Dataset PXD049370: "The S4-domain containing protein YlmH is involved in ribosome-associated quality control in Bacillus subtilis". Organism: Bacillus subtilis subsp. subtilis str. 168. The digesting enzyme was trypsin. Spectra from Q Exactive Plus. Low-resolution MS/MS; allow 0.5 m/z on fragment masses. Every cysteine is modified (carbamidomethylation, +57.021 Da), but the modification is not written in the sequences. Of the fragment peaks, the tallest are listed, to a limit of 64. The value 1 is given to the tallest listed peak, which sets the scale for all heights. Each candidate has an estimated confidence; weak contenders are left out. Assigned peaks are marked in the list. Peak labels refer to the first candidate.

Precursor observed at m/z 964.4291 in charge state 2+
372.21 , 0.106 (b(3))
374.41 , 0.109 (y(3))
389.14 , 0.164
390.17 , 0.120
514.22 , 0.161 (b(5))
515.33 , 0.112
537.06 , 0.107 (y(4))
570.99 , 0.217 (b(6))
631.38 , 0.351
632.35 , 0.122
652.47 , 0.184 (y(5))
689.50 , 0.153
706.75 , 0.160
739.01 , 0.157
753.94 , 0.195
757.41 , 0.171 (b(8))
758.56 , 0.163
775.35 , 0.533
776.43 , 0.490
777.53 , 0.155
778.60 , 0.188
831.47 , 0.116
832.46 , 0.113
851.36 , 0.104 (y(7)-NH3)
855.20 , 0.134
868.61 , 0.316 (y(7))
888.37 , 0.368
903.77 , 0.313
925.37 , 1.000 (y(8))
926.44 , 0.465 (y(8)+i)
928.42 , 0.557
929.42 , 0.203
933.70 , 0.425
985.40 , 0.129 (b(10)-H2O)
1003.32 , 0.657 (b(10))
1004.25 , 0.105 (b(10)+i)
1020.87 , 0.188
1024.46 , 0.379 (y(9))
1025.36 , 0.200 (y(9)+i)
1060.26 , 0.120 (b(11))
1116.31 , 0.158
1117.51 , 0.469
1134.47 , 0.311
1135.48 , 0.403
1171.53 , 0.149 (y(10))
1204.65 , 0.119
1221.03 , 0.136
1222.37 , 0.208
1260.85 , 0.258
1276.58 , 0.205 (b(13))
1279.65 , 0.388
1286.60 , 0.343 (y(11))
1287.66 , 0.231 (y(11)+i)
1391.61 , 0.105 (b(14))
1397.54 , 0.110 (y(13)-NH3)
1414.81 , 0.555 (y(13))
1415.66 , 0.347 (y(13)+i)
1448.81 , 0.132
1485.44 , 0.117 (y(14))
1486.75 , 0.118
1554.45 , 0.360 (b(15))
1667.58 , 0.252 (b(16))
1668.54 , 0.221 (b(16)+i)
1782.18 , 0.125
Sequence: [Acetyl]-EAEAAGADFVGDTDYINK
Assignment confidence: 0.90
PTMs: acetylation on the N-terminus
Molecular formula: C83H122N20O33
Theoretical neutral mass: 1926.8483 Da
Bond coverage: 13 of 17
Protein: Large ribosomal subunit protein uL1 (rplA, Q06797)
Position in protein: 86-103
Organism: Bacillus subtilis
Order not shown by the fragments: E1-E3, D12-T13, N17-K18